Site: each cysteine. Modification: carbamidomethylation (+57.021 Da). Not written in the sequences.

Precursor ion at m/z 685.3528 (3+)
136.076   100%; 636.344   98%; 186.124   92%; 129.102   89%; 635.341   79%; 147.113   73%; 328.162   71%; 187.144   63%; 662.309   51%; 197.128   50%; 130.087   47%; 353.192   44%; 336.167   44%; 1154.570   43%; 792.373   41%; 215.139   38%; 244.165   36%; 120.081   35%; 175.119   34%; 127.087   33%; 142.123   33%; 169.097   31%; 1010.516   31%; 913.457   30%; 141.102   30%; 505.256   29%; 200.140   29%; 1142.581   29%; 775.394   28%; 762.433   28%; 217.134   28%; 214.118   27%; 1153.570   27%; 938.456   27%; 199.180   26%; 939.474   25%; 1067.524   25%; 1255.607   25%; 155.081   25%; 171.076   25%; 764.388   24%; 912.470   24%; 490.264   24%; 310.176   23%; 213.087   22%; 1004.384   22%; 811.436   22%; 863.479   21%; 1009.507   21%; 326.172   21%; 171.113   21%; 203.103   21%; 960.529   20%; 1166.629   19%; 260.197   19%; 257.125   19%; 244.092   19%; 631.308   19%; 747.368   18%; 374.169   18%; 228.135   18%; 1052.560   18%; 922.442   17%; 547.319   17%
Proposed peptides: {"NVNISCSLNLQTYTGNKK": "90%"}
Monoisotopic mass: 2053.0262 Da
Precursor error: +5.0 ppm
Share of listed intensity explained: 27%
Cleavages seen: 8 of 17
Protein match: Protein-glutamine gamma-glutamyltransferase 4 (Tgm4, Q8BZH1)
Location: 489-506
Protein's organism: Mus musculus
Observed mass: 2053.037 Da
Cleavage: one end was not made by the enzyme
Residues the ladder does not order: N1-V2, I4-L8, T12-Y13, T14-K17
Peak identities:
129.102,y1-H2O+
130.087,y1-NH3+
136.076,Imm-Y
147.113,y1+
186.124,a2+
214.118,b2+
328.162,b3+
547.319,y5+
811.436,y7+
939.474,y8+
1052.560,y9+
1166.629,y10+

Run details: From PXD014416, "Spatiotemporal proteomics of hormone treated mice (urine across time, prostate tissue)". Sample from Mus musculus. Recorded for this sample: material: prostate; treatment: untreated; time: 8 weeks. Peptides were produced with trypsin as the protease. For these measurements the instrument was Q Exactive and fragmentation was done by HCD.